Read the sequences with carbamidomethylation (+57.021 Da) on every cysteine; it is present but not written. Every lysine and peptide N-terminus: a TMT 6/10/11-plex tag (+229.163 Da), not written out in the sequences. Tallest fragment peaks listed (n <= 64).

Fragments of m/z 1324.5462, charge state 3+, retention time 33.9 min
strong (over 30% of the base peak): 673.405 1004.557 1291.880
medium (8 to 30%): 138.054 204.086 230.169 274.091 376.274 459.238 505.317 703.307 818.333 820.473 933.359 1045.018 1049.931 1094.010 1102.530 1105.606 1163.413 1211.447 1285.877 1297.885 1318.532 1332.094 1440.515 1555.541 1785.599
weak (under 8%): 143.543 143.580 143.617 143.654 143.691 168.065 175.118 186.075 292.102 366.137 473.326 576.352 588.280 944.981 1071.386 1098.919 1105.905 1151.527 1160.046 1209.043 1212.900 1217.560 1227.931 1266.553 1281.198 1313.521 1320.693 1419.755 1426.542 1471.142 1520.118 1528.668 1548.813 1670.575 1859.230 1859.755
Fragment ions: 376.27 is y1 +K; 505.32 is y2 +E; 576.35 is y3 +A; 673.41 is y4 +P; 820.47 is y5 +F; 1004.56 is y7 +PS; 1105.61 is y8 +T; 1320.69 is y10 +SQ; 1419.76 is y11 +V; 1548.81 is y12 +E; 1094.01 is y17^2; 1151.53 is y18^2 +D; 1209.04 is y19^2 +D; 1266.55 is y20^2 +D; 1520.12 is y24^2; 459.24 is b3 +GGD; 588.28 is b4 +E; 703.31 is b5 +D; 818.33 is b6 +D; 933.36 is b7 +D; 1211.45 is b9 +YD; 1440.52 is b11 +ND; 1555.54 is b12 +D; 1670.58 is b13 +D; 1785.60 is b14 +D; 1071.39 is b17^2 +AER; 944.98 is y15-98^2; 1045.02 is y17-98^2; 1102.53 is y18-98^2; 1160.05 is y19-98^2; 1217.56 is y20-98^2; 1332.09 is y22-98^2; 1471.14 is y24-98^2; 1105.91 is b18-98^2; 1163.41 is b19-98^2; 1227.93 is b20-98^2; 1291.88 is prec-98^3; 1318.53 is prec-18^3; 230.17 is cleaved tag
Putative peptide: GGDEDDDYDNDDDDAERS(ph)DEVSQTPSFPAEK - very high
Theoretical neutral mass: 3970.6067 Da
Mass error: +2.5 ppm
Explained intensity: 77%
Protein match: Protein scribble homolog (scrib, Q4H4B6)
Taxon: Danio rerio
Neutral mass: 3970.617 Da

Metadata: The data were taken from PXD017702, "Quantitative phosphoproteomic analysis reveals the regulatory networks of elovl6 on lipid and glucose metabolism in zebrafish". This one is from Danio rerio. Sample details: material: liver; extract: IMAC phosphopeptide enrichment; tmt mix: wild type and elovl6 knockout livers. The sample was digested using trypsin. The mass spectrometer used was Q Exactive Plus, with HCD as the fragmentation method.